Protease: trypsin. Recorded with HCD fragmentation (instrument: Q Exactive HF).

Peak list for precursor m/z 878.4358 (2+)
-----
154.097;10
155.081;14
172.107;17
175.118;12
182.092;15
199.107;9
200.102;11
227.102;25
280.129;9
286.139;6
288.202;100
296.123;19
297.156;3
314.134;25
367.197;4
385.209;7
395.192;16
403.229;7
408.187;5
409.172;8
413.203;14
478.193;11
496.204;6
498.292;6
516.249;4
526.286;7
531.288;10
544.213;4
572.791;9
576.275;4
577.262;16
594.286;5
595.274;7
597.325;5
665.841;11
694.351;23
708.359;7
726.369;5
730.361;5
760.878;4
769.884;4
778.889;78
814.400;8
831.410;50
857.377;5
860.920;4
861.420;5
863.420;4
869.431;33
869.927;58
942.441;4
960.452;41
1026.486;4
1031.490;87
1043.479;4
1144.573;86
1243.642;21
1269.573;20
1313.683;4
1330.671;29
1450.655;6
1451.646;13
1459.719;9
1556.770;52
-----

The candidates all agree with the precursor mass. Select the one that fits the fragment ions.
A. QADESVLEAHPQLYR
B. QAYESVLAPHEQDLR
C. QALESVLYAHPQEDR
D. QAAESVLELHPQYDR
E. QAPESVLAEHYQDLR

Option E. Looking at matched b and y ions, we get 5 for A, 8 for B, 5 for C, 5 for D and 21 for E.

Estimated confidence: 0.99
Fragment matches: 172.107 = a2+; 175.118 = y1+; 182.092 = b2-H2O+; 199.107 = int PE-CO; 200.102 = b2+; 227.102 = int PE; 280.129 = b3-NH3+; 288.202 = y2+; 296.123 = int PES-H2O; 297.156 = b3+; 314.134 = int PES; 403.229 = y3+; 408.187 = b4-H2O+; 409.172 = b4-NH3+; 413.203 = int PESV; 496.204 = b5-NH3+; 516.249 = y8++; 526.286 = int PESVL; 531.288 = y4+; 544.213 = int HYQD; 572.791 = y9++; 594.286 = b6-H2O+; 595.274 = b6-NH3+; 597.325 = int PESVLA; 665.841 = y11++; 694.351 = y5+; 708.359 = b7-NH3+; 730.361 = y12++; 769.884 = y13-H2O++; 778.889 = y13++; 814.400 = y14++; 831.410 = y6+; 869.431 = precursor-H2O++; 869.927 = precursor-NH3++; 942.441 = y7-H2O+; 960.452 = y7+; 1031.490 = y8+; 1144.573 = y9+; 1243.642 = y10+; 1330.671 = y11+; 1450.655 = b13-H2O+; 1451.646 = b13-NH3+; 1459.719 = y12+; 1556.770 = y13+